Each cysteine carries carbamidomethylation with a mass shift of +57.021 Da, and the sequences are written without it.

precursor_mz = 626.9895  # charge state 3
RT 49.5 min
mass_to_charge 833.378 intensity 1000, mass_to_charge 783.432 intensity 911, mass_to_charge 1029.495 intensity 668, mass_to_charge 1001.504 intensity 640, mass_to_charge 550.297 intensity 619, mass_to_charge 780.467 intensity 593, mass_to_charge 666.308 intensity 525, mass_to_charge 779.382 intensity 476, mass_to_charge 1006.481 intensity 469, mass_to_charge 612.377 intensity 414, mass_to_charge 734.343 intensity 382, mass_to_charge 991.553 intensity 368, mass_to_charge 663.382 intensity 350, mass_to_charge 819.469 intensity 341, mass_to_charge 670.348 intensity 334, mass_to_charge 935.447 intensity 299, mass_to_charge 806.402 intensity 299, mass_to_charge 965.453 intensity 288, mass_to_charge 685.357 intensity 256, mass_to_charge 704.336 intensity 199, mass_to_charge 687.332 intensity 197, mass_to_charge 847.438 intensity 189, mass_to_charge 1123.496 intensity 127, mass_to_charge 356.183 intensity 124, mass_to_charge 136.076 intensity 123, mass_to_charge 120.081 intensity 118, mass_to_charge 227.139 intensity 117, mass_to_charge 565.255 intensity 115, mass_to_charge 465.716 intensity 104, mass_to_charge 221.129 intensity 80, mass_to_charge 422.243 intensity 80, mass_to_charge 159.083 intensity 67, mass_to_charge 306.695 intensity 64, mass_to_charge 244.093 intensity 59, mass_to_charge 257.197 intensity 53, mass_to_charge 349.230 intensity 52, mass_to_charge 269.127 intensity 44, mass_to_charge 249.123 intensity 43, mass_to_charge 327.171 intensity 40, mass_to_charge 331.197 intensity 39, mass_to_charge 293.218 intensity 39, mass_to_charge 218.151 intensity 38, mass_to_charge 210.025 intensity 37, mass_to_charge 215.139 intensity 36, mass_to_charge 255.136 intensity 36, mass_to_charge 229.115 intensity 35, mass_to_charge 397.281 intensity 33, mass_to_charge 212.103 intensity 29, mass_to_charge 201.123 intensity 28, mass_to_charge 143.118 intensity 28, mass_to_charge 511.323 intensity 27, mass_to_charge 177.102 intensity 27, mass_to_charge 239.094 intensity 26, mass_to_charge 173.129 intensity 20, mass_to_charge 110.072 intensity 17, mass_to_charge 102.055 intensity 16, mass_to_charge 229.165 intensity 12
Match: ADGAAASATTAATGVLGAGFAK
Confidence in the match: 0.90
Other contenders: -
Error: -0.9 ppm
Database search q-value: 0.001
Residues whose order the peaks leave open: A1-G3, A4-A11, A12-T13, G14-V15, G17-A18, G19-F20, A21-K22
Marked peaks: 218.151: y2, 422.243: y4, 550.297: y6, 663.382: y7, 819.469: y9, 991.553: y11, 244.093: b3, 201.123: y2-NH3, 120.081: imm(F)

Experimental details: Organism of origin: Chlamydomonas reinhardtii. Experimental condition: material: cells, membrane-enriched pellet; treatment: UV-B; time: 16 h; medium: High Salt Medium. The peptides result from digestion with trypsin. Tandem mass spectra were obtained on Q Exactive HF.